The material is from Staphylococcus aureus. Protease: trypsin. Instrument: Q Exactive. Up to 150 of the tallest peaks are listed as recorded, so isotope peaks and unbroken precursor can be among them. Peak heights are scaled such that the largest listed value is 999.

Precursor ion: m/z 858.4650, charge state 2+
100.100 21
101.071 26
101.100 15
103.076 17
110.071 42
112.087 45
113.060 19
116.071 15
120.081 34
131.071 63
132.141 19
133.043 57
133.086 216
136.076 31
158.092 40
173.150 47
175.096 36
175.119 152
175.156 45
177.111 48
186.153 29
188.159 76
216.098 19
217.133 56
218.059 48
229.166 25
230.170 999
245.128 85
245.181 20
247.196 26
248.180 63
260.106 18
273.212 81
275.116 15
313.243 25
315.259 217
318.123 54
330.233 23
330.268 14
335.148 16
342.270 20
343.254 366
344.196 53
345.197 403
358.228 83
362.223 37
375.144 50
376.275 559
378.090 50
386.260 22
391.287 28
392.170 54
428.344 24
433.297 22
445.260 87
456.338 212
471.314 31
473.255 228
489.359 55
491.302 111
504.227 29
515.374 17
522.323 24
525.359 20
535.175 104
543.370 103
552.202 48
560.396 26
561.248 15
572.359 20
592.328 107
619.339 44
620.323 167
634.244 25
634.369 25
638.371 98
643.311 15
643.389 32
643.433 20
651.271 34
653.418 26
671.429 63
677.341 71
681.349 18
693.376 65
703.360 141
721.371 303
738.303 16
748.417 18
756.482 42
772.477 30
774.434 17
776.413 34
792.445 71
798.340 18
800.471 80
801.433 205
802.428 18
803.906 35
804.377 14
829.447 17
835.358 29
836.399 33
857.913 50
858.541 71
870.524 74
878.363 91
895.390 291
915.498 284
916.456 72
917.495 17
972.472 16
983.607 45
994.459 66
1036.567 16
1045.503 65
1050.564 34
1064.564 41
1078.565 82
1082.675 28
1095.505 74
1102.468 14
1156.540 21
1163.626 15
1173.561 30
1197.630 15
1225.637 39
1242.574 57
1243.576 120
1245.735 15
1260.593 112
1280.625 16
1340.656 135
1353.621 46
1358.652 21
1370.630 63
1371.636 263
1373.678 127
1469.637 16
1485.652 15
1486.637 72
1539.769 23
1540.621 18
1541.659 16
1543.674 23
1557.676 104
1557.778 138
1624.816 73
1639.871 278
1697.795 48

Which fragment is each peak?
y1 +K(tmt) 376.275, y2 +D 491.302, y3 +F 638.371, y4 +Y 801.433, y5 +D 916.456, y6 +E 1045.503, y7 +Q 1173.561, y8 +S 1260.593, y9 +L 1373.678, b1 +(tmt)-I 343.254, b2 +L 456.338, b3 +S 543.370, b4 +Q 671.429, b5 +E 800.471, b6 +D 915.498, b7 +Y 1078.565, b8 +F 1225.637, b9 +D 1340.656, y7-NH3 1156.540, y8-H2O 1242.574, y8-NH3 1243.576, b3-H2O 525.359, b4-H2O 653.418, a1 315.259, a2 428.344, a3 515.374, a4 643.433, a5 772.477, a7 1050.564, a8 1197.630, Imm-Q 101.071, Imm-F 120.081, Imm-Y 136.076, cleaved tag 230.170

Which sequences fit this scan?
(tmt)-ILSQEDYFDK(tmt)
Chance of being right: 99%
Runners-up: none found

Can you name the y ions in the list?
y1, y2, y3, y4, y5, y6, y7, y8 and y9.

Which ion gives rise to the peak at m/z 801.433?
The peak at m/z 801.433 belongs to y4, i.e. the last 4 residues (YFDK), charge 1+.

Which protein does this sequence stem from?
Transcriptional regulator SarA (sarA, P0C1U6), residues 73 to 82 (shared; other genes: 2).